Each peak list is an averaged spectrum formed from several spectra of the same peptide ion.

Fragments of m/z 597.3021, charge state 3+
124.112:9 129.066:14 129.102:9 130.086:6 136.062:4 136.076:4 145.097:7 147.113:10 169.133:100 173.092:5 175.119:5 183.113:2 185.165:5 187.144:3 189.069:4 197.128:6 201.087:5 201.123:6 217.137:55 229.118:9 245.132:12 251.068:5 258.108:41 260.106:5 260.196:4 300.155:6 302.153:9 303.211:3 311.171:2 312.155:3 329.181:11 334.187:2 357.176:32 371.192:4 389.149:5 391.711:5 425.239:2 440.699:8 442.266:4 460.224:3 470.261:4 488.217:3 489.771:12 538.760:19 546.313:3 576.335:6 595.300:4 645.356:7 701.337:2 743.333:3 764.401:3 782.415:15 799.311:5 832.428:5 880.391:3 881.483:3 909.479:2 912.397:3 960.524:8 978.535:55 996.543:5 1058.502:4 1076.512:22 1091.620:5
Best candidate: LMGAEVIPVHS[Phospho]GSATLK, 90%; else LMGAEVIPVHSGS[Phospho]ATLK, 5%
Modified residues: phosphorylation on S11
Monoisotopic mass: 1788.8845 Da
Matched intensity: 83%
Stretches of unproven order: L1-M2, A4-V6, P8-V9, G12-T15
Matched peaks (first sequence): 147.113: y1, 260.196: y2, 576.335: y6, 743.333: y7, 880.391: y8, 440.699: y8 2+, 1076.512: y10, 538.760: y10 2+, 595.300: y11 2+, 245.132: b2, 302.153: b3, 129.102: y1-H2O, 130.086: y1-NH3, 645.356: y7-H3PO4, 782.415: y8-H3PO4, 391.711: y8-H3PO4 2+, 881.483: y9-H3PO4, 978.535: y10-H3PO4, 1058.502: y10-H2O, 489.771: y10-H3PO4 2+, 1091.620: y11-H3PO4, 546.313: y11-H3PO4 2+, 217.137: a2, 129.066: internal-GA, 145.097: internal-AT-CO, 169.133: internal-PV-CO, 173.092: internal-AT, 189.069: internal-MG, 197.128: internal-PV, 201.087: internal-AE, 201.123: internal-EV-CO, 229.118: internal-EV, 258.108: internal-GAE, 260.106: internal-MGA, 300.155: internal-AEV, 334.187: internal-PVH, 357.176: internal-GAEV, 389.149: internal-MGAE

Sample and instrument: Organism(s): Escherichia coli. Fragmentation by HCD.